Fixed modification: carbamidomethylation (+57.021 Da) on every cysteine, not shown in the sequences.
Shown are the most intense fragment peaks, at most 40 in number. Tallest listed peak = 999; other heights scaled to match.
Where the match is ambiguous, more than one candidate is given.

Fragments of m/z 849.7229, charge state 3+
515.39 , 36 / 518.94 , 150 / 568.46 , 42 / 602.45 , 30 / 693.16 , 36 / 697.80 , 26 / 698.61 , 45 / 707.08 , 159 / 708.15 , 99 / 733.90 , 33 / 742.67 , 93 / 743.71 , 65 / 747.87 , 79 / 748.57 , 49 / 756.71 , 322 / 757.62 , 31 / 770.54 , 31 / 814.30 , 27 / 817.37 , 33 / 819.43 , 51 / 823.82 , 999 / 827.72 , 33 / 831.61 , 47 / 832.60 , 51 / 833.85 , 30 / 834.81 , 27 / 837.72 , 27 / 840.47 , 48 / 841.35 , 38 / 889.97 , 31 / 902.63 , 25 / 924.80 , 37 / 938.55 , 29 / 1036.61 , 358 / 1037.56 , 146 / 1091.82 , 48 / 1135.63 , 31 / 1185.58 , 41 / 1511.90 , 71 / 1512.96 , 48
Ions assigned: y6 at 602.45, y8 +AS(ph) at 840.47, y10 +PV at 1036.61, y10++ at 518.94, y11 +V at 1135.63, y11++ at 568.46, b6 at 770.54, b12++ at 707.08, b13 +V at 1511.90, b13++ at 756.71, y10-H3PO4 at 938.55, b17-H3PO4++ at 924.80, y8-H3PO4 or a6 at 742.67, y10 M+1 at 1037.56, b13 M+1 at 1512.96
Top hit: FNEEHIPDSPFVVPVAS(ph)PSGDAR
ID confidence: 0.85
PTMs: phosphorylation on S17
Elemental formula: C110H164N29O39P
Precursor error: -0.4 ppm
Protein: Filamin-A (FLNA, P21333)
Location: 2311-2333
Taxon: Homo sapiens
Residues whose order the peaks leave open: F1-I6, P7-V12, P14-V15, A16-S17, P18-R23

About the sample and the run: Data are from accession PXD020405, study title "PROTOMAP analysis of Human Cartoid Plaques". Organism of origin: Homo sapiens. Recorded for this sample: material: carotid atherosclerotic plaque tissue; clinical group: carotid atherosclerosis; method: SDS-PAGE in-gel tryptic digest, label-free LC-MS/MS; fraction: gel band 1. Digest: trypsin. Ion dissociation was performed by CID. MS2 resolution: low (0.5 m/z tolerance).